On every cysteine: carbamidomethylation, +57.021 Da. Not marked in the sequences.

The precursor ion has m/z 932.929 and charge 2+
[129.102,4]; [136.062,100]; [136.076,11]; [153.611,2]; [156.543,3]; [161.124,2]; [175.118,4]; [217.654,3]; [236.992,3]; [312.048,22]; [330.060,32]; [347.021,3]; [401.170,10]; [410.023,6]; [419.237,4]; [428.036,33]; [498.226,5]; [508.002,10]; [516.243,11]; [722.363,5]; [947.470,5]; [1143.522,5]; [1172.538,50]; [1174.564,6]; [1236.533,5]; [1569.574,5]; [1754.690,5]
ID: SSNNLLPDSM(ox)ADANPFR
Confidence: probable
Molecular formula: C77H121N23O29S
Theoretical neutral mass: 1863.8421 Da
Matched intensity: 22%
Bonds covered: 4 of 16
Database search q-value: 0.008
Measured neutral mass: 1863.843 Da
Stretches of unproven order: S1-L5, P7-N14, P15-F16
Ions assigned: y1 at 175.118, y3 at 419.237, b5-H2O at 498.226, b5 at 516.243, y11-CH4SO at 1172.538, y11 at 1236.533

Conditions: Protease: trypsin.